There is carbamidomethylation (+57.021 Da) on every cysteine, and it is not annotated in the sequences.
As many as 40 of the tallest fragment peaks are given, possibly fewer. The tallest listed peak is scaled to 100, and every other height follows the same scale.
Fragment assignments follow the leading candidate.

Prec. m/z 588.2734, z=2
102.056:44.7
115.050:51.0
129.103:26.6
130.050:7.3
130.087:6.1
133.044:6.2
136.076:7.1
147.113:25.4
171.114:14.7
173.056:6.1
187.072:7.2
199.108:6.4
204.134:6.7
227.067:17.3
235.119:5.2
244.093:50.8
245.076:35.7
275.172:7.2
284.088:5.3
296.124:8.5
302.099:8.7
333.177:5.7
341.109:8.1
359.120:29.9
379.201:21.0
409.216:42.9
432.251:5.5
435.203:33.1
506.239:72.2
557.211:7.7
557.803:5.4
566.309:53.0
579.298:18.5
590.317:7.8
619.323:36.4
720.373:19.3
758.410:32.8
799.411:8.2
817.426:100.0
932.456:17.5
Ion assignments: 147.113 y1, 275.172 y2, 435.203 y3, 506.239 y4, 619.323 y5, 720.373 y6, 817.426 y7, 409.216 y7++, 932.456 y8, 115.050 b2, 244.093 b3, 359.120 b4, 129.103 y1-H2O, 130.087 y1-NH3, 799.411 y7-H2O, 341.109 b4-H2O, 171.114 internal-PT-CO, 187.072 internal-GE, 199.108 internal-PT, 227.067 internal-ED-H2O, 245.076 internal-ED, 284.088 internal-GED-H2O, 302.099 internal-GED, 102.056 E immonium, 133.044 C(cam) immonium
Proposed sequence: GGEDPTIACQK
P(correct): 99%
Runners-up: nothing close
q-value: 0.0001 | Species: Macaca mulatta | Precursor neutral mass: 1174.532 Da

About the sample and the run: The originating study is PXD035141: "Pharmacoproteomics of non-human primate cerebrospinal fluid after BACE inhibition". Sample: Macaca mulatta. The sample: material: cerebrospinal fluid. Digestion enzyme: trypsin. Spectra were acquired by HCD fragmentation; the instrument was Q Exactive.